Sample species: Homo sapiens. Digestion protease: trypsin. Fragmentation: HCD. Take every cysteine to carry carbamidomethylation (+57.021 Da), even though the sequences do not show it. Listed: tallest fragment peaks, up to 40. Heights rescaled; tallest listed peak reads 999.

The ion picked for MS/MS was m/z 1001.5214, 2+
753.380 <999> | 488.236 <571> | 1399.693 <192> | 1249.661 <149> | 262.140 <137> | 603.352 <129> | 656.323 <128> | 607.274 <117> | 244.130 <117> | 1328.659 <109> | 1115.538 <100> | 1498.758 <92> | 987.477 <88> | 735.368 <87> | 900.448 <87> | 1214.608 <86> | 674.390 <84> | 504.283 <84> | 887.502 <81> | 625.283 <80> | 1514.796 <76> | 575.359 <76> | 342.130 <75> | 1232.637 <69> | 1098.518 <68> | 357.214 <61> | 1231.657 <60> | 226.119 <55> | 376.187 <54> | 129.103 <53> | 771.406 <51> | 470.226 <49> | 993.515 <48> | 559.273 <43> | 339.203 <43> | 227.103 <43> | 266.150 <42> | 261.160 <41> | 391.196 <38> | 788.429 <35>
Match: KDLFVANVQSFPPAPEDK, 99%
Chemical formula: C92H140N22O28
Share of listed intensity explained: 96%
Bonds covered: 14 of 17
Source protein: Beta-arrestin-1 (ARRB1, P49407)
Protein positions: 77-94
Taxon: Homo sapiens
Measured neutral mass: 2001.028 Da
Explained peaks: y2 (262.14); y4 (488.24); y5 (559.27); y6 (656.32); y7 (753.38); y8 (900.45); y9 (987.48); y10 (1115.54); y11 (1214.61); y12 (1328.66); y13 (1399.69); y14 (1498.76); b2 (244.13); b3 (357.21); b4 (504.28); b5 (603.35); b6 (674.39); b7 (788.43); b8 (887.50); b11 (1249.66); b14 (1514.80); y1-H2O (129.10); y4-H2O (470.23); y7-H2O (735.37); y10-NH3 (1098.52); b2-H2O (226.12); b2-NH3 (227.10); b3-H2O (339.20); b7-NH3 (771.41); b11-H2O (1231.66); b11-NH3 (1232.64); a5 (575.36); internal LF (261.16); internal PPA (266.15); internal PED (342.13); internal DLF (376.19); internal PPAPED (607.27)